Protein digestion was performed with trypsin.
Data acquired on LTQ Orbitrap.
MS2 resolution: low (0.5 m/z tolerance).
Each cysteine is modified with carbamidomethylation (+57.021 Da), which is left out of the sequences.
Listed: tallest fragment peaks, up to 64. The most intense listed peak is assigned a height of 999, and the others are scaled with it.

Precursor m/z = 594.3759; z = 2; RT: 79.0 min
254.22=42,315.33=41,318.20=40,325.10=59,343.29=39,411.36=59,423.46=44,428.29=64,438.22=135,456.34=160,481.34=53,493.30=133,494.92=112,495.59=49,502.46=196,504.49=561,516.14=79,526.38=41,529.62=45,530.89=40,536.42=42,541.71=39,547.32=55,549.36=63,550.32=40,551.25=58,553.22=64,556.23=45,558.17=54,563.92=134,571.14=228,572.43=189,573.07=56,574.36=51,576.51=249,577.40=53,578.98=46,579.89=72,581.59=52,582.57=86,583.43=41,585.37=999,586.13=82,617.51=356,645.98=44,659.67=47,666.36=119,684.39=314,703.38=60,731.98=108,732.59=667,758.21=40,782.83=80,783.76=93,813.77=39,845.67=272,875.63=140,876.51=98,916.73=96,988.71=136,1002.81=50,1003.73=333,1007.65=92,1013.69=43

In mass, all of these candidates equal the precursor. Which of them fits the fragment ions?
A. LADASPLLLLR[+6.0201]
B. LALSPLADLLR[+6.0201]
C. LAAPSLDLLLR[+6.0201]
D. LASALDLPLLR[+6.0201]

It's D: LASALDLPLLR[+6.0201].

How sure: very high
Ion assignments: 504.49 [y4] | 617.51 [y5] | 732.59 [y6] | 845.67 [y7] | 423.46 [y7(2+)] | 916.73 [y8] | 1003.73 [y9] | 502.46 [y9(2+)] | 343.29 [b4] | 456.34 [b5] | 571.14 [b6] | 684.39 [b7] | 1007.65 [b10] | 254.22 [b3-H2O] | 325.10 [b4-H2O] | 438.22 [b5-H2O] | 553.22 [b6-H2O] | 666.36 [b7-H2O] | 315.33 [a4] | 585.37 [precursor-H2O(2+)]